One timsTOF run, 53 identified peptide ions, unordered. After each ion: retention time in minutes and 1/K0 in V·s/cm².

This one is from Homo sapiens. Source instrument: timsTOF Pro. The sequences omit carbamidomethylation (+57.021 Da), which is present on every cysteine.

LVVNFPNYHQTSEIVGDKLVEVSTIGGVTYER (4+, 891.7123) RT 85.4 min; 1/K0 = 1.097
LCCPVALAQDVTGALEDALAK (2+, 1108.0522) RT 106.4 min; 1/K0 = 1.277
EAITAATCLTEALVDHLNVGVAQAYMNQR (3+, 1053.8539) RT 102.4 min; 1/K0 = 1.079
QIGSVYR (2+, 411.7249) RT 23.4 min; 1/K0 = 0.785
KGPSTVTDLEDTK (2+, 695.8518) RT 28.8 min; 1/K0 = 0.970
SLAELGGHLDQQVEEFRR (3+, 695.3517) RT 58.4 min; 1/K0 = 0.939
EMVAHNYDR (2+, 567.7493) RT 16.9 min; 1/K0 = 0.899
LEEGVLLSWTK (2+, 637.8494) RT 71.1 min; 1/K0 = 0.968
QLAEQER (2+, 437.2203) RT 18.5 min; 1/K0 = 0.794
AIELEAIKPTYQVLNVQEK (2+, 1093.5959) RT 69.5 min; 1/K0 = 1.276
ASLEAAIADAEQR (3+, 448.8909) RT 54.2 min; 1/K0 = 0.791
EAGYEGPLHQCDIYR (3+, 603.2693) RT 43.0 min; 1/K0 = 0.846
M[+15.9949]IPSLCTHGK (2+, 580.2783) RT 25.9 min; 1/K0 = 0.906
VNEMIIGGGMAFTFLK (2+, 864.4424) RT 95.1 min; 1/K0 = 1.105
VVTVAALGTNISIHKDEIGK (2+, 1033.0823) RT 55.0 min; 1/K0 = 1.322
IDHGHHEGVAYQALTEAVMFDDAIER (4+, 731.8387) RT 77.7 min; 1/K0 = 0.832
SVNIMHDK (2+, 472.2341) RT 16.9 min; 1/K0 = 0.815
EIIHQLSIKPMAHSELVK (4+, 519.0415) RT 48.7 min; 1/K0 = 0.857
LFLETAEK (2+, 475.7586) RT 42.5 min; 1/K0 = 0.827
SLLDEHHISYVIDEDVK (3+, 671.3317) RT 62.3 min; 1/K0 = 0.899
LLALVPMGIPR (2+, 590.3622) RT 80.6 min; 1/K0 = 0.942
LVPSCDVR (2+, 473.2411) RT 27.4 min; 1/K0 = 0.822
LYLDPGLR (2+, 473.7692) RT 52.8 min; 1/K0 = 0.834
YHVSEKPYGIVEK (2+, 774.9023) RT 31.2 min; 1/K0 = 1.040
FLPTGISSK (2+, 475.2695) RT 40.8 min; 1/K0 = 0.815
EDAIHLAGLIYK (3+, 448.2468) RT 64.0 min; 1/K0 = 0.822
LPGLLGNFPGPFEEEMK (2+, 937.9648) RT 95.4 min; 1/K0 = 1.106
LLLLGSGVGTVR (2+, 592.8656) RT 65.8 min; 1/K0 = 0.930
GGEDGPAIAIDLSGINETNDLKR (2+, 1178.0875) RT 69.7 min; 1/K0 = 1.312
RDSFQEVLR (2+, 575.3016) RT 34.8 min; 1/K0 = 0.908
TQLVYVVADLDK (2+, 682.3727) RT 69.5 min; 1/K0 = 1.001
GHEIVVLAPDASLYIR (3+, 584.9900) RT 70.5 min; 1/K0 = 0.930
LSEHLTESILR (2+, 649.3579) RT 46.3 min; 1/K0 = 0.973
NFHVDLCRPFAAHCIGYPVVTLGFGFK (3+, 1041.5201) RT 86.2 min; 1/K0 = 1.214
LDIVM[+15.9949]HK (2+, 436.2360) RT 21.4 min; 1/K0 = 0.789
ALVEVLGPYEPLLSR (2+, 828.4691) RT 87.6 min; 1/K0 = 1.089
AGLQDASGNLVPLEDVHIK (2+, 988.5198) RT 68.2 min; 1/K0 = 1.184
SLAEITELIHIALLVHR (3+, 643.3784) RT 101.2 min; 1/K0 = 0.911
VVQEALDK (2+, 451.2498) RT 22.1 min; 1/K0 = 0.781
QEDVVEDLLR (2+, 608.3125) RT 66.3 min; 1/K0 = 0.950
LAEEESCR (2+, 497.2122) RT 13.1 min; 1/K0 = 0.822
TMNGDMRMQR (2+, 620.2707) RT 73.3 min; 1/K0 = 0.921
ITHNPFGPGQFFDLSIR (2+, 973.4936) RT 80.8 min; 1/K0 = 1.094
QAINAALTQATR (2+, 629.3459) RT 39.0 min; 1/K0 = 0.924
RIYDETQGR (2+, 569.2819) RT 15.4 min; 1/K0 = 0.855
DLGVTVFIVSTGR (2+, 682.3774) RT 81.6 min; 1/K0 = 0.971
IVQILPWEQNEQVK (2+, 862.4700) RT 70.7 min; 1/K0 = 1.130
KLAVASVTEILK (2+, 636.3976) RT 58.4 min; 1/K0 = 0.991
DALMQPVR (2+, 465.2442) RT 36.3 min; 1/K0 = 0.824
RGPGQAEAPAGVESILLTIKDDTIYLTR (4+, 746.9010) RT 100.5 min; 1/K0 = 0.977
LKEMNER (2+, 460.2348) RT 0.6 min; 1/K0 = 0.806
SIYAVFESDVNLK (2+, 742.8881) RT 75.0 min; 1/K0 = 1.036
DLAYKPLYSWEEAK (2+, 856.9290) RT 62.4 min; 1/K0 = 1.126